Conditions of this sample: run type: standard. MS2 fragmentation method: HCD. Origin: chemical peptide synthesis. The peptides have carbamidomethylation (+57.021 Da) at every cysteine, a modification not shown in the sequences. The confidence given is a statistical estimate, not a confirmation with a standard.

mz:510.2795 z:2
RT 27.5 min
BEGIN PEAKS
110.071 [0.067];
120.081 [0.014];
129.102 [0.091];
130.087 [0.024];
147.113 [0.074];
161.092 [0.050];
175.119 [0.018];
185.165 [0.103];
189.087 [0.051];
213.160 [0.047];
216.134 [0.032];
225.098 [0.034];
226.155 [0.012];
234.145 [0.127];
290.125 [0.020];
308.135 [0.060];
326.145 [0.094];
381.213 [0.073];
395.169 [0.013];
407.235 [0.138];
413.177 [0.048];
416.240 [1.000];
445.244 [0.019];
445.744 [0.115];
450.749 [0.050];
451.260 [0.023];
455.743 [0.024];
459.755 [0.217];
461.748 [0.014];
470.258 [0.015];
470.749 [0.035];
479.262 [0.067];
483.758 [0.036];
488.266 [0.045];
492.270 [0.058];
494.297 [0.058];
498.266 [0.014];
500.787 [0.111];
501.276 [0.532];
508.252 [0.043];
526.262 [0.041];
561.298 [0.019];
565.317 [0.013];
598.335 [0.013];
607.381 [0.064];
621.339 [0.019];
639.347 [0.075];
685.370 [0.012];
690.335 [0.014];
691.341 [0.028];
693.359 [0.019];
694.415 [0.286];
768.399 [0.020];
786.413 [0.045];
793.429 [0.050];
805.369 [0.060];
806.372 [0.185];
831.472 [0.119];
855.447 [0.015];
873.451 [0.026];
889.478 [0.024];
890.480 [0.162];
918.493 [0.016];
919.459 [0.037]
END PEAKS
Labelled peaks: y7²⁺ (416.240); parent-H2O²⁺ (501.276); y6 (694.415); y8²⁺ (459.755); y7-H2O²⁺ (407.235); y2 (234.145); y7 (831.472); b3 (326.145); y1-H2O (129.102); b6 (639.347); y1 (147.113); y3 (381.213); Imm-H (110.071); y5 (607.381); b3-H2O (308.135); y4 (494.297); b2 (189.087); a2 (161.092); y8-H2O²⁺ (450.749); b4 (413.177); b7 (786.413); b5-H2O (508.252); b5 (526.262); int. SH (225.098); y2-H2O (216.134); b8 (873.451); y1-NH3 (130.087); b7-H2O (768.399); b6-H2O (621.339); a5 (498.266); Imm-F (120.081); b4-H2O (395.169)
Best hit: TSHSILFSK [99%]
Modified residues: none
Chemical formula: C46H74N12O14
Monoisotopic mass: 1018.5447 Da
Intensity explained: 72%